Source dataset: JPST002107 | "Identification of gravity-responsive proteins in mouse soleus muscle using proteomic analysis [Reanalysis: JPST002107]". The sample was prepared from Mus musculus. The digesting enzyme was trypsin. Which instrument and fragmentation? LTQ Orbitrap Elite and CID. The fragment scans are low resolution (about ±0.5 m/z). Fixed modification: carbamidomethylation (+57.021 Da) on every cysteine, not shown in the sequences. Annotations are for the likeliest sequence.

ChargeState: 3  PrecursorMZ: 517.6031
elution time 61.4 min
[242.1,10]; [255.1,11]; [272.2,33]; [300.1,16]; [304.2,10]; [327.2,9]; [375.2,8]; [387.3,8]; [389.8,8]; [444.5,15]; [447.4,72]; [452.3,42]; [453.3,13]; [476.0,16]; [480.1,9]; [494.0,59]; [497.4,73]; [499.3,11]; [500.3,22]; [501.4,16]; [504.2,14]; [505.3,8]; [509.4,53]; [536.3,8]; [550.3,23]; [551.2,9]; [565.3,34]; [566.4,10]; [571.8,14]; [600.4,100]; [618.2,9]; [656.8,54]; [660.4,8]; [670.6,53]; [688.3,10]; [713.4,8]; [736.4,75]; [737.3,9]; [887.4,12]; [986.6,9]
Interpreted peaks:
mz,ion
452.3,y3
565.3,y4
389.8,y6++
656.8,y10++
660.4,b5
387.3,b6++
887.4,b7
444.5,b7++
986.6,b8
494.0,b8++
550.3,b9++
453.3,y3 iso1
566.4,y4 iso1
Possible peptides:
1. (-17.03)-QQKYEINVLYNR (confidence 99%)
Elemental formula: C70H107N19O21; Mass error: -0.9 ppm; Explained intensity: 30%; Bonds covered: 6 of 11; Taxon: Mus musculus; Residues the ladder does not order: Q1-Q2, K3-E5, Y10-R12